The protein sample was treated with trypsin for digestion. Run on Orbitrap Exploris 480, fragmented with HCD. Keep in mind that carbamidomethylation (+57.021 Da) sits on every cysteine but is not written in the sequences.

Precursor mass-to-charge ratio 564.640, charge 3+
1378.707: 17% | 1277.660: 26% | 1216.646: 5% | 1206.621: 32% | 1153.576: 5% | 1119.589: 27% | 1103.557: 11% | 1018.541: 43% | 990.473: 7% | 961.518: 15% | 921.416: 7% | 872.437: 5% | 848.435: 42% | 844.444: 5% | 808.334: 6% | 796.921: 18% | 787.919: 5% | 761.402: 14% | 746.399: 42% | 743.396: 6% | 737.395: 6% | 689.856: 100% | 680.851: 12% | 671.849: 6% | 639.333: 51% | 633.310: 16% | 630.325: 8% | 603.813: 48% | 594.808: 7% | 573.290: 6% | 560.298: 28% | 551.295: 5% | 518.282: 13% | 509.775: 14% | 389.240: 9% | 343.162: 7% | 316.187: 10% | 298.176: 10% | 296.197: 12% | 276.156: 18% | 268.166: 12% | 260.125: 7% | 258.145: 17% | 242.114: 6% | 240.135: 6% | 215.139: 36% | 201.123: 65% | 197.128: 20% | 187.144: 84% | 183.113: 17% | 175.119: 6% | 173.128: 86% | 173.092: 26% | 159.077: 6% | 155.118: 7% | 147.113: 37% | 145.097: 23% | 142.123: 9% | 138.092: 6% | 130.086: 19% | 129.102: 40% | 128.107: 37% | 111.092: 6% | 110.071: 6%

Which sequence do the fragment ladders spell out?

With a charge of 3+, the precursor at m/z 564.640 amounts to 1690.898 Da as a neutral molecule.

y ions, from the C-terminus, starting at water plus a proton (19.018):
y1 147.113: +128.095 = K
y2 276.156: +129.043 = E
y3 389.240: +113.084 = L/I
y4 518.282: +129.042 = E
y5 633.310: +115.028 = D
y6 761.402: +128.092 = K
y7 848.435: +87.033 = S
y8 961.518: +113.083 = L/I
y9 1018.541: +57.023 = G
y10 1119.589: +101.048 = T
y11 1206.621: +87.032 = S
y12 1277.660: +71.039 = A
y13 1378.707: +101.047 = T
Remainder from the last y ion to MH+: 313.20 = a gap, left open

Result: (313.20 Da)TASTGLSKDELEK, incomplete where a mass is shown. L is written for L/I.

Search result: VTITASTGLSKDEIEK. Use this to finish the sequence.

313.20 Da is VTI, whose residues add up to 313.200.
Whole peptide: calculated 1690.899 Da, measured 1690.898.

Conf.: 99%
Fragment ions: y1 147.113, y2 276.156, y3 389.240, y4 518.282, y5 633.310, y6 761.402, y7 848.435, y8 961.518, y9 1018.541, y9 2+ 509.775, y10 1119.589, y10 2+ 560.298, y11 1206.621, y11 2+ 603.813, y12 1277.660, y12 2+ 639.333, y13 1378.707, y13 2+ 689.856, y14 2+ 746.399, y15 2+ 796.921, b2 201.123, y1-H2O 129.102, y1-NH3 130.086, y2-H2O 258.145, y6-H2O 743.396, y10-H2O 2+ 551.295, y11-H2O 2+ 594.808, y12-H2O 2+ 630.325, y13-H2O 2+ 680.851, y14-H2O 2+ 737.395, y15-H2O 2+ 787.919, b2-H2O 183.113, b3-H2O 296.197, a2 173.128, TA-CO internal 145.097, AS internal 159.077, TA internal 173.092, TI-CO internal 187.144, TI-H2O internal 197.128, TI internal 215.139, TAS-H2O internal 242.114, TAS internal 260.125, TIT-H2O internal 298.176, TIT internal 316.187